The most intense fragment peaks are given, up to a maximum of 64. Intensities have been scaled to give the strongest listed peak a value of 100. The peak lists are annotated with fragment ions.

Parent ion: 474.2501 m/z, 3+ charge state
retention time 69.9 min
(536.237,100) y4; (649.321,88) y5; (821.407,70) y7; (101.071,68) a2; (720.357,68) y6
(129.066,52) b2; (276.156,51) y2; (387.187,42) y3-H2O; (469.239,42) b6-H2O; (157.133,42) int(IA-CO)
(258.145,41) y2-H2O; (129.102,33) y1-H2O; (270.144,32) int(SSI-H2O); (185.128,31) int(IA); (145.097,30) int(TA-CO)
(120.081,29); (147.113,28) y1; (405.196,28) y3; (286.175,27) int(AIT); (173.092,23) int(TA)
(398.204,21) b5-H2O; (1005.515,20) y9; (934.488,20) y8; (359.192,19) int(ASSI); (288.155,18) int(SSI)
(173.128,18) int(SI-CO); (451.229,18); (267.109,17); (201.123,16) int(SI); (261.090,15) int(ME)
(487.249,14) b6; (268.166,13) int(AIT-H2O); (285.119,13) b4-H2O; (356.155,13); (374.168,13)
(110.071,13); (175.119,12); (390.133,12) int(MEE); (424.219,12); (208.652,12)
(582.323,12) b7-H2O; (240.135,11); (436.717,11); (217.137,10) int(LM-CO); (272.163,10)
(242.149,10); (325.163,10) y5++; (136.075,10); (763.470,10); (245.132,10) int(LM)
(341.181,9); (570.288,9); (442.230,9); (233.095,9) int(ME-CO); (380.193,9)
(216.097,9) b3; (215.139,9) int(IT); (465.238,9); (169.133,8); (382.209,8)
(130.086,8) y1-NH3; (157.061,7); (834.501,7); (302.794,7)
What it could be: {"GASSIAITALMEEK": "very high, 99%"}
Modifications: none | Monoisotopic mass: 1419.7279 Da | Error: +0.4 ppm | Share of listed intensity explained: 81% | Protein match: E3 ubiquitin-protein ligase RBBP6 (Rbbp6, P97868) | Species: Mus musculus

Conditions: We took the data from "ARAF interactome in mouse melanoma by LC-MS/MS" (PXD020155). The sample material stems from Mus musculus. Protein digestion was performed with trypsin. Run on Q Exactive HF-X, fragmented with HCD.